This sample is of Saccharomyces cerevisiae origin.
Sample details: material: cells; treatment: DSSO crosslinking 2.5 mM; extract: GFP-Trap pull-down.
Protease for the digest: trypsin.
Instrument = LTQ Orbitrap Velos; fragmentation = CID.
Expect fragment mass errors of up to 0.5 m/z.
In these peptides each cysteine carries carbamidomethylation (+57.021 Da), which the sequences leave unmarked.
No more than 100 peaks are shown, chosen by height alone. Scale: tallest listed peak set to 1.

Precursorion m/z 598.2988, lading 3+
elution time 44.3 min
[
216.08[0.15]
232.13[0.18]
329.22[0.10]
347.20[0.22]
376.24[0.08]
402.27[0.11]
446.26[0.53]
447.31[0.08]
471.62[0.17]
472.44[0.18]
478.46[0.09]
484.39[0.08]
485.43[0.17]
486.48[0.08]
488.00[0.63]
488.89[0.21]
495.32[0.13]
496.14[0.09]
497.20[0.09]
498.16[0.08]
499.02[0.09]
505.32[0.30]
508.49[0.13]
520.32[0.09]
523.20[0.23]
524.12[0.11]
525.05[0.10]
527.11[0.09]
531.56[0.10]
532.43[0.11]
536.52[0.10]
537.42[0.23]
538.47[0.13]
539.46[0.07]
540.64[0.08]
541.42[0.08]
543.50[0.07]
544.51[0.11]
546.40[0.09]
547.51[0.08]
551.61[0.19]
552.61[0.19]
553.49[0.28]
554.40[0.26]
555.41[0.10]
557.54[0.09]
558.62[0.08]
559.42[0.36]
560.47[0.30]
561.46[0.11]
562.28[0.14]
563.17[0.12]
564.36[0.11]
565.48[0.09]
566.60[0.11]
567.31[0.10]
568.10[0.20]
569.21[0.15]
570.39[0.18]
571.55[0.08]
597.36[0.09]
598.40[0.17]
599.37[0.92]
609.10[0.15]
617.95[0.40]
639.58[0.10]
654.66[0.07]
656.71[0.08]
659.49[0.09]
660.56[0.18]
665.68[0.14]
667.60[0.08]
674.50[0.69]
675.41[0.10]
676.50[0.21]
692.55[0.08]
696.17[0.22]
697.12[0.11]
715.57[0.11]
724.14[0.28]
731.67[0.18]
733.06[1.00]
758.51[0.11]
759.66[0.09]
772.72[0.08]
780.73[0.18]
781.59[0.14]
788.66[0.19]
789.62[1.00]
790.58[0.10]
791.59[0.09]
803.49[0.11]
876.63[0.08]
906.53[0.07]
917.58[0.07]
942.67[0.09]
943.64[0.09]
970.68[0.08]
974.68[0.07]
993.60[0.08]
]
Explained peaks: y2 +GR (232.13), y3 +D (347.20), y4 +V (446.26), y5 +L (559.42), y7 +ED (803.49), y7^2 (402.27), y8 +N (917.58), y9^2 +Y (540.64), y11^2 +RD (676.50), y12^2 +I (733.06), y13^2 +I (789.62), b2 +TN (216.08), b3 +I (329.22), b7 (876.63), b10^2 +NED (617.95), b11^2 or y6 (674.50), y4 13C (447.31)
Best candidate: TNIIRDYNEDLVDGR (very strong)
Mods: none | Theoretical neutral mass: 1791.8751 Da | Mass error: -0.3 ppm | Neutral mass: 1791.875 Da | Order taken from the database: T1-N2, R5-D6, E9-D10, G14-R15